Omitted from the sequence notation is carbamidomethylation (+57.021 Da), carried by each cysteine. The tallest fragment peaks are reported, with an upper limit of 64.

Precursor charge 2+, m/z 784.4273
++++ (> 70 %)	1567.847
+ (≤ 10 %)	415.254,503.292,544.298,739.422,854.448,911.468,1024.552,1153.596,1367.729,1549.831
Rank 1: SIK[+86.0368]ELGDHVTNLR
Confidence: 90%
Elemental formula: C67H114N20O23 | Precursor mass error: +2.2 ppm | From protein: Ferritin heavy chain (Fth1, P09528) | Species: Mus musculus
What each peak is: 415.254 is b3; 503.292 is y4; 544.298 is b4; 739.422 is y6; 854.448 is y7; 911.468 is y8; 1024.552 is y9; 1153.596 is y10; 1367.729 is y11; 1567.847 is p

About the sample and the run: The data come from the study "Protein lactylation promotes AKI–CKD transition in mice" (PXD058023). Material from Mus musculus was analysed. Recorded for this sample: material: kidney. The protein sample was treated with trypsin for digestion. Instrument for these spectra: timsTOF Pro. Fragment m/z values are singly charged equivalents where a charge could be assigned, and as recorded otherwise.